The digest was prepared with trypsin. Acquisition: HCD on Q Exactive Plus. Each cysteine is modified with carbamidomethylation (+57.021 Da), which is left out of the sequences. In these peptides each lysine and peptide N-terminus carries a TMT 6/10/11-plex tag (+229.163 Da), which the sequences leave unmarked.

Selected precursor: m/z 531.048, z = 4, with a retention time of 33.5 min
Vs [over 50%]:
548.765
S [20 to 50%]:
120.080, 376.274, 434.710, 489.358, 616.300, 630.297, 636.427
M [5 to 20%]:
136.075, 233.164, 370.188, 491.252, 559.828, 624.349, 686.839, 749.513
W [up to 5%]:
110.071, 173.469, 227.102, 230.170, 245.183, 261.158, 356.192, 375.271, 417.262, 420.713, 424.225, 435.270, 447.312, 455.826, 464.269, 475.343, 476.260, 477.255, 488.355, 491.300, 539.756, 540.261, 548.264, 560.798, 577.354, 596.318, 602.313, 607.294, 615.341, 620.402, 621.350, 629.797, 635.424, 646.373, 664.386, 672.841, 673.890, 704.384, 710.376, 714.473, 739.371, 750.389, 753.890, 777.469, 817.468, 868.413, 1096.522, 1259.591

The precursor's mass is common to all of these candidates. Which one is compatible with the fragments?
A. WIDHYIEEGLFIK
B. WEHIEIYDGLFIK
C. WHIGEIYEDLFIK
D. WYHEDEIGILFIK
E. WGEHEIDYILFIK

Choice E (WGEHEIDYILFIK).

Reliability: 99%
Peaks accounted for: 110.071 H immonium, 120.080 F immonium, 136.075 Y immonium, 230.170 tag ion, 233.164 int LF-CO, 245.183 y2 2+, 261.158 int LF, 370.188 b4 2+, 376.274 y1, 434.710 b5 2+, 489.358 y2, 491.252 b6 2+, 539.756 b7-H2O 2+, 540.261 b7-H2O 2+ isotope, 548.765 b7 2+, 602.313 b3, 630.297 b8 2+, 636.427 y3, 686.839 b9 2+, 739.371 b4, 749.513 y4, 868.413 b5, 1096.522 b7, 1259.591 b8